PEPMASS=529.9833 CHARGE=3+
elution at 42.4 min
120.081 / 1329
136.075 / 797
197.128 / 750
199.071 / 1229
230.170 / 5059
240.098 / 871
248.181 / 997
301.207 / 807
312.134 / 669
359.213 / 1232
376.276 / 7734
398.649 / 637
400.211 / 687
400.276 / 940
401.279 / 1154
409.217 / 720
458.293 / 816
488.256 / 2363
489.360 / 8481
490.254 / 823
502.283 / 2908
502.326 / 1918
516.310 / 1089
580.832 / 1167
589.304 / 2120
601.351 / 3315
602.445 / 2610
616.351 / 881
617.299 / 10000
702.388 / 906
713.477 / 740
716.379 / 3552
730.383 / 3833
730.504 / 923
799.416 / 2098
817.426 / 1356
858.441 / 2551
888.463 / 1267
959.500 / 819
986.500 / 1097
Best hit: (+229.16)-EEELQQILK(+229.16) [0.99]
Monoisotopic mass: 1586.9285 Da
Cleavages seen: 8 of 8
Protein match: CDK-activating kinase assembly factor MAT1 (Mnat1, A6HC54)
Residues: 168-176
Neutral mass: 1586.928 Da
Residues the ladder does not order: none
Assignments: b3+ 617.30, y2+ 489.36, y1+ 376.28, intact tag 230.17, b4+ 730.38, y3+ 602.45, b5+ 858.44, b2+ 488.26, a3+ 589.30, b1+ 359.21, b6+ 986.50, y4+ 730.50, a4+ 702.39, y4-NH3+ 713.48

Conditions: Source organism: Rattus norvegicus. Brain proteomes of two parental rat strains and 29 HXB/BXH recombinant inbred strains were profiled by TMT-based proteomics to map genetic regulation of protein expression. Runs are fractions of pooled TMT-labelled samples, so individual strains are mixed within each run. Sample details: material: whole brain. The peptides come from proteins digested with trypsin. Note that the data were acquired on Orbitrap Fusion with HCD fragmentation.